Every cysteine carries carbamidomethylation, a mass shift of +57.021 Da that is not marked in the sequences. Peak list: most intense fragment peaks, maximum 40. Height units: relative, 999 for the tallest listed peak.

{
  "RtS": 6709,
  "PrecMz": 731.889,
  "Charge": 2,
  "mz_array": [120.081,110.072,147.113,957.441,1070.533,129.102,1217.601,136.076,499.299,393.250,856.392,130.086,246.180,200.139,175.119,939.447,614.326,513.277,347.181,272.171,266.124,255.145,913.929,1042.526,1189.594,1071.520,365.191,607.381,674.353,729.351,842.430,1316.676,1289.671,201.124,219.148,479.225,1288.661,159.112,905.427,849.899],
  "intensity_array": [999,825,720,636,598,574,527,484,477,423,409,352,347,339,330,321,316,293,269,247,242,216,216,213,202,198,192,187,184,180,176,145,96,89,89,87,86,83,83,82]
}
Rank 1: NRLEPMDTIFVK
Est. probability: 95%
Formula: C65H107N17O19S
Peak annotations: 147.11: y1 | 246.18: y2 | 393.25: y3 | 607.38: y5 | 513.28: b4 | 856.39: b7 | 957.44: b8 | 479.23: b8^2 | 1070.53: b9 | 1217.60: b10 | 1316.68: b11 | 129.10: y1-18 | 130.09: y1-17 | 939.45: b8-18 | 1189.59: a10 | 120.08: imm F

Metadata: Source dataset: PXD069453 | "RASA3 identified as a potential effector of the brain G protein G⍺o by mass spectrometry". The sample derives from Mus musculus. Sample conditions: material: whole brain lysate immunoprecipitate; treatment: control IgG IP; extract: gel plug in-gel tryptic digest. Cleavage enzyme: trypsin. Mass spectrometer: Q Exactive Plus.